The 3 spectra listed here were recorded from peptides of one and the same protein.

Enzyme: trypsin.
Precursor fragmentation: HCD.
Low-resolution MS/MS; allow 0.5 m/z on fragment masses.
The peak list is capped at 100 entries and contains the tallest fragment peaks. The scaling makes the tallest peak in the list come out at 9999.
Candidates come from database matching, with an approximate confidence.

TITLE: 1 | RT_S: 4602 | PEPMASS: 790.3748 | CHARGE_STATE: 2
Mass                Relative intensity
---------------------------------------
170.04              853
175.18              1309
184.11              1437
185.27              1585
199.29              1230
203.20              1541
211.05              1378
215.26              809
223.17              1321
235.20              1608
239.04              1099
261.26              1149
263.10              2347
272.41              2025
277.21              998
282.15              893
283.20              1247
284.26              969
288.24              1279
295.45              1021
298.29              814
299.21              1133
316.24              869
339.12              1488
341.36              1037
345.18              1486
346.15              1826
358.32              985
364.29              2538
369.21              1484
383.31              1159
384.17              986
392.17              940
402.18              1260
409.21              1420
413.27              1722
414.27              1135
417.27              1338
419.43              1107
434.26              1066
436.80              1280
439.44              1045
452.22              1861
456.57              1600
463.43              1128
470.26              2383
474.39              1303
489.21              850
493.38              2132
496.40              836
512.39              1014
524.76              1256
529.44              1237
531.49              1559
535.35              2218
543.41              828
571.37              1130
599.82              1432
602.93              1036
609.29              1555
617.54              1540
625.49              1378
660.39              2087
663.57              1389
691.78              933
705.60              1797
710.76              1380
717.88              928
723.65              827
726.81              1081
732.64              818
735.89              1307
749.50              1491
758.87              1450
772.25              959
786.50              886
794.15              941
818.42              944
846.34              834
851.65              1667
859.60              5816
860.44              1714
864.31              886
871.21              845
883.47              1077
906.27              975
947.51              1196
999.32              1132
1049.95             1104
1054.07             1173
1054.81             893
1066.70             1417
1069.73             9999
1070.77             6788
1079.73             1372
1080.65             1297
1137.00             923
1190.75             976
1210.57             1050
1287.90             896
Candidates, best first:
#1 FDTM[Oxidation]PLGAAADELGR - 0.99
Labelled peaks: y1+ (175.18) | y3+ (345.18) | y4+ (474.39) | y6+ (660.39) | y9+ (859.60) | y11+ (1069.73) | b2+ (263.10) | b3+ (364.29) | y2-NH3+ (215.26) | b3-H2O+ (346.15) | b4-H2O+ (493.38) | a2+ (235.20) | y9+ iso1 (860.44) | y11+ iso1 (1070.77)

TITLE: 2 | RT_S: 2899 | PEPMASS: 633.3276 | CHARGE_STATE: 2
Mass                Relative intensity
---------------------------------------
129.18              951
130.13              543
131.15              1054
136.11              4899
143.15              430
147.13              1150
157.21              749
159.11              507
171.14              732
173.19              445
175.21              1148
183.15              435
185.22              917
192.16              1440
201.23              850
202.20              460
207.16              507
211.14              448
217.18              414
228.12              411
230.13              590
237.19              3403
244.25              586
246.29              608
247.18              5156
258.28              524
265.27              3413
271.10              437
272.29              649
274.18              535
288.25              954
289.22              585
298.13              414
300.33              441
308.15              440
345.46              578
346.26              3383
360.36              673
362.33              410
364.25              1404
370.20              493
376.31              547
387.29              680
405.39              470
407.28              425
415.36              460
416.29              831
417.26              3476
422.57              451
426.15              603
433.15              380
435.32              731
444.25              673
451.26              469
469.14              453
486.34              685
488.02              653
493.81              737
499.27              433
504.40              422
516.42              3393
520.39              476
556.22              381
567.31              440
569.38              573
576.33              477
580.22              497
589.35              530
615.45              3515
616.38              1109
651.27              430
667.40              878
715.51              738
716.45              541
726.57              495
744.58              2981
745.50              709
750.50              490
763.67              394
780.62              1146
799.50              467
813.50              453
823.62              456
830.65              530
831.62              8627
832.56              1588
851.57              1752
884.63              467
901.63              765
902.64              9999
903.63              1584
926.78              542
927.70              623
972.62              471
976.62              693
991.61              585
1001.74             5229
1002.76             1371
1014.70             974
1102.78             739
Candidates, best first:
#1 YTVASEVVGANR - 0.99
Labelled peaks: y1+ (175.21) | y3+ (360.36) | y4+ (417.26) | y5+ (516.42) | y6+ (615.45) | y7+ (744.58) | y8+ (831.62) | y8++ (416.29) | y9+ (902.64) | y10+ (1001.74) | y11+ (1102.78) | b2+ (265.27) | b3+ (364.25) | b4+ (435.32) | b7+ (750.50) | y1-H2O+ (157.21) | y2-NH3+ (272.29) | y7-H2O+ (726.57) | y8-H2O+ (813.50) | y9-H2O+ (884.63) | b2-H2O+ (247.18) | b3-H2O+ (346.26) | b5-H2O+ (504.40) | a2+ (237.19) | y6+ iso1 (616.38) | y7+ iso1 (745.50) | y8+ iso1 (832.56) | y9+ iso1 (903.63) | y10+ iso1 (1002.76)

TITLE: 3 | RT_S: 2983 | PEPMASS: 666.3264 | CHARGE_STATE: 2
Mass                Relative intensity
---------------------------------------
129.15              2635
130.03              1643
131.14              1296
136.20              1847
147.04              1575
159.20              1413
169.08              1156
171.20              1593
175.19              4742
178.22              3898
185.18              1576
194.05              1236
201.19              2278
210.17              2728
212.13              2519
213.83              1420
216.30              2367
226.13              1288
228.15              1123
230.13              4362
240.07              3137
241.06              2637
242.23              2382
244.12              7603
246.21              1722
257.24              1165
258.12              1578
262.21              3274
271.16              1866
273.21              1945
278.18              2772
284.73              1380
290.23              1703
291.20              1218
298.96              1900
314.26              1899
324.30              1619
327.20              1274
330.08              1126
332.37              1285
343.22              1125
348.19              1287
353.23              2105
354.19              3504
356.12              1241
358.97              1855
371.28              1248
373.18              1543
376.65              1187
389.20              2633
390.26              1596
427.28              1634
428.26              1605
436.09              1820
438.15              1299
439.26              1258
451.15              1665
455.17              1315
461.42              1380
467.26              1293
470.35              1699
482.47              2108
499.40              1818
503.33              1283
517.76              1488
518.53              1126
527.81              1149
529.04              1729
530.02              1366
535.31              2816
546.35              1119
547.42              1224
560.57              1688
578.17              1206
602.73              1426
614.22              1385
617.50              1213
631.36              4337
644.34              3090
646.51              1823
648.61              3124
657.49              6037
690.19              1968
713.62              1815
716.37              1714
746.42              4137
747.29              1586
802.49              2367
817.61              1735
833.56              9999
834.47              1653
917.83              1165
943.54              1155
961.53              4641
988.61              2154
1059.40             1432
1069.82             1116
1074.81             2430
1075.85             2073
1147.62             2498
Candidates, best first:
#1 QELQSDLEVDR - 0.99
Labelled peaks: y1+ (175.19) | y2+ (290.23) | y3+ (389.20) | y5+ (631.36) | y6+ (746.42) | y7+ (833.56) | y8+ (961.53) | b2+ (258.12) | b3+ (371.28) | b4+ (499.40) | b8+ (943.54) | y2-NH3+ (273.21) | b2-H2O+ (240.07) | b3-H2O+ (353.23) | b3-NH3+ (354.19) | a2+ (230.13) | a3+ (343.22) | precursor-H2O++ (657.49) | y6+ iso1 (747.29) | y7+ iso1 (834.47)

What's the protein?
V-type ATP synthase subunit I (atpI, Q9RWH3).

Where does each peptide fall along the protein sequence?
QELQSDLEVDR (105-115), YTVASEVVGANR (165-176), FDTMPLGAAADELGR (208-222).

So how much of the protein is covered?
6%, that is 38 of 690 residues.